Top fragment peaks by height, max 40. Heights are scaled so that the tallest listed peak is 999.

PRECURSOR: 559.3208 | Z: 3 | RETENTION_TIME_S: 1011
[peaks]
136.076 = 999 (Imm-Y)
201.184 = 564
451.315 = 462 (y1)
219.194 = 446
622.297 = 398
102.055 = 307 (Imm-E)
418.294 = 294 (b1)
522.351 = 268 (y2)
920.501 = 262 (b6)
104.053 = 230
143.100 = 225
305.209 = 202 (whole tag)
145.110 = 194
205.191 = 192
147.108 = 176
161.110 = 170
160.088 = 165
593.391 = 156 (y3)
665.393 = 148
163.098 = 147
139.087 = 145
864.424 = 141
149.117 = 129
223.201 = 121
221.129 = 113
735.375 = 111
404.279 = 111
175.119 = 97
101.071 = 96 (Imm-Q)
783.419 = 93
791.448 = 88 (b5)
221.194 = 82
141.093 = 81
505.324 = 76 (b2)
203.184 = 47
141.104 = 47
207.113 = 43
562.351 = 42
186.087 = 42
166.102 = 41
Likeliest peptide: [iTRAQ8plex]-ISTGQEYAAK[iTRAQ8plex]
Match confidence: high, 99%
Modifications: an iTRAQ 8-plex tag on the N-terminus and an iTRAQ 8-plex tag on K10 | Molecular formula: C60[13C]14H122N18[15N]2O23 | Monoisotopic mass: 1674.9402 Da | Mass error: +0.2 ppm | Bond coverage: 7 of 9

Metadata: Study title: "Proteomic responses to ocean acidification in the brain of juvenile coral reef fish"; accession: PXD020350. The specimen is from Acanthochromis polyacanthus. Recorded for this sample: material: whole brain; time: juvenile, 5 weeks old; extract: protein, tryptic peptides, SCX fractionated; mixed channels: control and elevated CO2 (short-term, long-term, inter-generational) for sensitive and tolerant parental phenotypes. Digest: trypsin. Instrument for these spectra: Q Exactive HF.